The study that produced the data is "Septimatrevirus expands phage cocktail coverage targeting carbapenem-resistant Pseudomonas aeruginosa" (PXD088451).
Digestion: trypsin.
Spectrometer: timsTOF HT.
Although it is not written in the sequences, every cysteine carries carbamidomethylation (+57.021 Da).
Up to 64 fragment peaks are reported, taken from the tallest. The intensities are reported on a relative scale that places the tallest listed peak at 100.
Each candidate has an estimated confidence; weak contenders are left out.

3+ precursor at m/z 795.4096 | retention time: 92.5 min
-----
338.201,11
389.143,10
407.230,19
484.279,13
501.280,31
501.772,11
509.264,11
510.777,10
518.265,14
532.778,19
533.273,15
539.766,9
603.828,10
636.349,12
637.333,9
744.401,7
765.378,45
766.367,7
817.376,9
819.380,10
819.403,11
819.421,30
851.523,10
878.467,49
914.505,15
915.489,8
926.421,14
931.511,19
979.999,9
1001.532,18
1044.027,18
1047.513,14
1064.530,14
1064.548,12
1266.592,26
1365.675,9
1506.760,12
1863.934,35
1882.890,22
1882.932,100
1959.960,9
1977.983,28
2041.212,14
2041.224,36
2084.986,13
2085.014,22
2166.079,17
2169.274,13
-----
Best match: LSVTTPYGISVSDWIEQTYPK, probability 0.90
Elemental formula: C110H166N24O35; Calculated monoisotopic mass: 2383.1947 Da; Precursor mass error: +5.1 ppm; Share of listed intensity explained: 54%; Backbone bonds with an ion: 9 of 20; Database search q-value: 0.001; Protein match: Capsid and scaffold protein (A0A6M4B771); Position in protein: 273-293; Order taken from the database: L1-V3, P6-G8, I9-S10, S12-D13, E16-T18, Y19-K21
Assigned peaks:
-----
338.201,11 [?]
389.143,10 [?]
407.230,19 [y3]
484.279,13 [b5-H2O]
501.280,31 [?]
501.772,11 [?]
509.264,11 [?]
510.777,10 [?]
518.265,14 [internal-PYGIS]
532.778,19 [y8++]
533.273,15 [?]
539.766,9 [?]
603.828,10 [?]
636.349,12 [?]
637.333,9 [?]
744.401,7 [b7-H2O]
765.378,45 [y6]
766.367,7 [?]
817.376,9 [?]
819.380,10 [?]
819.403,11 [?]
819.421,30 [b8]
851.523,10 [?]
878.467,49 [y7]
914.505,15 [b9-H2O]
915.489,8 [?]
926.421,14 [?]
931.511,19 [?]
979.999,9 [?]
1001.532,18 [b10-H2O]
1044.027,18 [?]
1047.513,14 [y8-NH3]
1064.530,14 [?]
1064.548,12 [y8]
1266.592,26 [y10]
1365.675,9 [y11]
1506.760,12 [b14]
1863.934,35 [?]
1882.890,22 [?]
1882.932,100 [y16]
1959.960,9 [b18-H2O]
1977.983,28 [b18]
2041.212,14 [?]
2041.224,36 [?]
2084.986,13 [?]
2085.014,22 [y18]
2166.079,17 [y19-H2O]
2169.274,13 [?]
-----